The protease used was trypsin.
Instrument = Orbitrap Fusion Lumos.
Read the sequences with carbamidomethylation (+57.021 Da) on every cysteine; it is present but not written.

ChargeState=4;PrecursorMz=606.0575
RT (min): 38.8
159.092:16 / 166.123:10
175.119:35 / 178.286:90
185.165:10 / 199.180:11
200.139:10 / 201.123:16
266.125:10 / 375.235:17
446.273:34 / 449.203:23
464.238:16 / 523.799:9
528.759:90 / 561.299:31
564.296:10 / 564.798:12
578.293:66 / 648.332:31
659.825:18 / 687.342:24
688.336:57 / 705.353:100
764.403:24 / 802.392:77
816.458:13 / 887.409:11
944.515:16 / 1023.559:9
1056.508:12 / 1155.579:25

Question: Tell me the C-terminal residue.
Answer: Arginine (R).

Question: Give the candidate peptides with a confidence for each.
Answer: LLREDHYEVYGLDIGSDAISR
Posterior probability: 99%

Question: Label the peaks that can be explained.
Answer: 705.353 (y7+), 528.759 (b8++), 802.392 (b13++), 578.293 (b9++), 688.336 (b11++), 175.119 (y1+), 446.273 (y4+), 648.332 (y6+), 561.299 (y5+), 1155.579 (b9+), 687.342 (y7-H2O+), 764.403 (b6+), 449.203 (int EVYG), 659.825 (b10++), 375.235 (y3+), 464.238 (b7++), 201.123 (int IS), 1056.508 (b8+), 199.180 (a2+)

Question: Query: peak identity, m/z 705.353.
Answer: The signal at m/z 705.353 is annotated y7+: the last 7 residues (GSDAISR), charge 1+.

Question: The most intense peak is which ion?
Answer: m/z 705.353 is due to y7+, that is, the last 7 residues (GSDAISR), charge 1+.